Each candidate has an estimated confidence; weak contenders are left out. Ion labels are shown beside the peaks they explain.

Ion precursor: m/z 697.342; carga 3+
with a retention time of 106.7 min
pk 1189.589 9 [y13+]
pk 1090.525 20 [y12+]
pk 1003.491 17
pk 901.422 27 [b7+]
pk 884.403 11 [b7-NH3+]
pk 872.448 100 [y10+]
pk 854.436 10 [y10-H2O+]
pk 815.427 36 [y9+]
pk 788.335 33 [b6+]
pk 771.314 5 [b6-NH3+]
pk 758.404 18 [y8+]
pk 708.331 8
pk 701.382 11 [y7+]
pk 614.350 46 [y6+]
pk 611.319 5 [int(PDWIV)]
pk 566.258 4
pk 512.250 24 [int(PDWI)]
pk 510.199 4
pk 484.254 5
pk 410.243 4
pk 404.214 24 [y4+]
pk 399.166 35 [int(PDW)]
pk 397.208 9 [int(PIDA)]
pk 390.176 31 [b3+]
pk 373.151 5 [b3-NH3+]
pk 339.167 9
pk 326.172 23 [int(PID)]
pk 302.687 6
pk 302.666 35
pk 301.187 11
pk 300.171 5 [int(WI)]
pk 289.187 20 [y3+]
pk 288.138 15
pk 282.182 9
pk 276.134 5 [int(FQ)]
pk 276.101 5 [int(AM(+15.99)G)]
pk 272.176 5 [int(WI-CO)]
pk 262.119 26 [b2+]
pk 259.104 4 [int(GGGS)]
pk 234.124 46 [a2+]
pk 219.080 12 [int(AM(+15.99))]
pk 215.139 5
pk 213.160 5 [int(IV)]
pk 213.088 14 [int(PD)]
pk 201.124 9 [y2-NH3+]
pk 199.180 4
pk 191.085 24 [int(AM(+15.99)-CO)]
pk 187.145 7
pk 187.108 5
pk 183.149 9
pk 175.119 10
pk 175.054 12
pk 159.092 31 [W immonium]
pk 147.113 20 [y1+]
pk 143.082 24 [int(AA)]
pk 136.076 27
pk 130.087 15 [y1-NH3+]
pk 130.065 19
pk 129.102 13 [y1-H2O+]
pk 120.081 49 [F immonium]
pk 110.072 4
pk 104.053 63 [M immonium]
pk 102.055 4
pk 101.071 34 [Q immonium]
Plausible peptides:
  NFQPDWIVAM(+15.99)GGGSPIDAAK (firm, 99%)
Modifications: oxidation on M10 | Chemical formula: C93H140N24O29S | Monoisotopic mass: 2088.9939 Da | Bonds covered: 13 of 19 | Neutral mass: 2089.004 Da

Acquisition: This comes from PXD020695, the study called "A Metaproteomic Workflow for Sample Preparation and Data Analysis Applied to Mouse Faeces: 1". Experimental condition: organism: mouse gut metagenome; material: faeces. Proteins were subjected to digestion with trypsin. The fragmentation method was HCD, and the measurements were made on Q Exactive HF.